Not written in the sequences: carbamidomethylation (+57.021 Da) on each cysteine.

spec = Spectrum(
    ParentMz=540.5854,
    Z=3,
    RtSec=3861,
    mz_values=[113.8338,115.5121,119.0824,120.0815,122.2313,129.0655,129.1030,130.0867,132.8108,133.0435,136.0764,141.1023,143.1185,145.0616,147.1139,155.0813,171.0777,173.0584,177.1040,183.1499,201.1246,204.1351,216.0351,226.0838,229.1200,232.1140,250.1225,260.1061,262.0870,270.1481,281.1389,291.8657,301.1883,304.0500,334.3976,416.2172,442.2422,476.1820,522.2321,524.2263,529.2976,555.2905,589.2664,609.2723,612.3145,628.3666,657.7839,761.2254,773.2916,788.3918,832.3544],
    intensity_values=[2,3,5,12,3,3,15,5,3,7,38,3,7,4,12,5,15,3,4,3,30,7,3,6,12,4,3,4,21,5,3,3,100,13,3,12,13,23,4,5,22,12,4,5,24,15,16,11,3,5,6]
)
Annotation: 147.1139 -> y1 +K; 204.1351 -> y2 +G; 301.1883 -> y3 +P; 416.2172 -> y4 +D; 529.2976 -> y5 +L; 628.3666 -> y6 +V; 788.3918 -> y7 +C; 262.0870 -> b2 +TC; 476.1820 -> b4 +VD; 589.2664 -> b5 +I; 832.3544 -> b7 +NE; 129.1030 -> y1-H2O; 130.0867 -> y1-NH3; 155.0813 -> internal PG; 201.1246 -> internal DI-CO; 229.1200 -> internal DI; 232.1140 -> internal CV-CO; 260.1061 -> internal CV; 133.0435 -> imm. C(cam)
ID: TCVDINECVLDPGK
Probability: 0.99
Molecular formula: C66H110N18O25S2; Mass error: +0.8 ppm; Bonds covered: 10 of 13; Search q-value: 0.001; Source protein: Fibrillin-1 (Fbn1, Q61554); Position in protein: 1972-1985; Precursor neutral mass: 1618.734 Da

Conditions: The sample comes from Mus musculus. The study asks how internal organs heal injuries, tracing preexisting extracellular matrix labeled with NHS-biotin (EZ-LINK) on the mesothelial surface of peritoneum, liver and cecum. Twenty-four hours after injury at a site distant from the label, labeled matrix from the original patch and from the wound was pulled down and analysed by proteomics to compare organ-specific matrix composition. Conditions of this sample: strain: C57BL/6J; genotype: wild type; material: peritoneum; site: original labeled patch; treatment: surface matrix labeling with NHS-biotin and distant injury; time: 24 hours post injury; extract: streptavidin pulldown of biotin-labeled matrix. Proteolysis was carried out with trypsin. Spectra from Q Exactive HF, fragmentation method HCD.